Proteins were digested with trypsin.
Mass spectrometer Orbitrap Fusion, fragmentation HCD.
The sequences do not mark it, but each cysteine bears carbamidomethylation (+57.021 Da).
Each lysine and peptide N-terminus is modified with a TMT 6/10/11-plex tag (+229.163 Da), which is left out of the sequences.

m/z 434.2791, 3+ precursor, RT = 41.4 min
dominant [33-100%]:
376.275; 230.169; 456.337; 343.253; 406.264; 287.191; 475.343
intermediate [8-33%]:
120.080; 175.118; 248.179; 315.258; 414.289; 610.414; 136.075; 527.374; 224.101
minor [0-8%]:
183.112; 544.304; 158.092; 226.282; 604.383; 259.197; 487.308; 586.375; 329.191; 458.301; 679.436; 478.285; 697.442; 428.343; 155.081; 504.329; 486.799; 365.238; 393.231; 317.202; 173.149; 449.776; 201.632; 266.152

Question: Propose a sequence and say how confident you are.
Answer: IIPGSEVK - 99%

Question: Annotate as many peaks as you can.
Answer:
- PG internal, 155.08
- cleaved tag, 230.17
- a1, 315.26
- b1, 343.25
- y1, 376.28
- a2, 428.34
- b2, 456.34
- y2, 475.34
- y3-H2O, 586.38
- y3, 604.38
- b4, 610.41
- b5-H2O, 679.44
- b5, 697.44